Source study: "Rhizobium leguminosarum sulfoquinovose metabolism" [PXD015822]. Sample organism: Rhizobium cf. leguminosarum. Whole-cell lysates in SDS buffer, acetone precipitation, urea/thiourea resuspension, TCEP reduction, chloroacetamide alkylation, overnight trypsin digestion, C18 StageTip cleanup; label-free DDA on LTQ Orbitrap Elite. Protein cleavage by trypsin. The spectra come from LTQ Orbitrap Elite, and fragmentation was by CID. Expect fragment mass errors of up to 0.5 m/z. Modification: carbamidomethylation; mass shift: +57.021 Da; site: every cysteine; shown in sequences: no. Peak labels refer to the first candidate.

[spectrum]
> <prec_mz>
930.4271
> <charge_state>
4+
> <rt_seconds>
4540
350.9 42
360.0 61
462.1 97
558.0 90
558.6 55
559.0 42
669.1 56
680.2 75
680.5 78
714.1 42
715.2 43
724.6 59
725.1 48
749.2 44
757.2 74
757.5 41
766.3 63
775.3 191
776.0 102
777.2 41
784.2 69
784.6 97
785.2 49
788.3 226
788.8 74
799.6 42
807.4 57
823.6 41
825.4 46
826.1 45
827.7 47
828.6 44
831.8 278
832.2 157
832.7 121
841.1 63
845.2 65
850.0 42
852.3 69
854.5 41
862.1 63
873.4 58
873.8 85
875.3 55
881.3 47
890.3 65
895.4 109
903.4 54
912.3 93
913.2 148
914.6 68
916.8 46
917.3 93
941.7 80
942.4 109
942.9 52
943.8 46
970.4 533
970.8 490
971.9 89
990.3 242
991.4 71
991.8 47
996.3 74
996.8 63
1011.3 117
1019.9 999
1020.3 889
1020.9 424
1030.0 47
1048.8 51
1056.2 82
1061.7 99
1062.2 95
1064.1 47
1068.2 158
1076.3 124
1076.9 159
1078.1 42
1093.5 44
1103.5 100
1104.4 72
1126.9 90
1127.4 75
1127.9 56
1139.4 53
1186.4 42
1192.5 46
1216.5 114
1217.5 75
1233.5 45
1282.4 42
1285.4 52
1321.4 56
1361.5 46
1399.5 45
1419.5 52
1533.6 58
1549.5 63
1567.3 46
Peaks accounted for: {"970.4": "y_17++", "1019.9": "y_18++ +V", "1076.9": "y_19++ +I", "1126.9": "y_20++ +T", "784.6": "b_16++", "873.4": "b_9-H2O"}
Proposed sequence: EGVTMNTGTADFGGQTIVGDNNLFLANSHVAHDCR
Certainty: probable
Modifications: only the fixed ones; Formula: C155H240N48O55S2; Monoisotopic mass: 3717.6900 Da; Precursor error: -2.9 ppm; Intensity explained: 18%; Bond coverage: 4 of 34; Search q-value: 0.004; Measured neutral mass: 3717.679 Da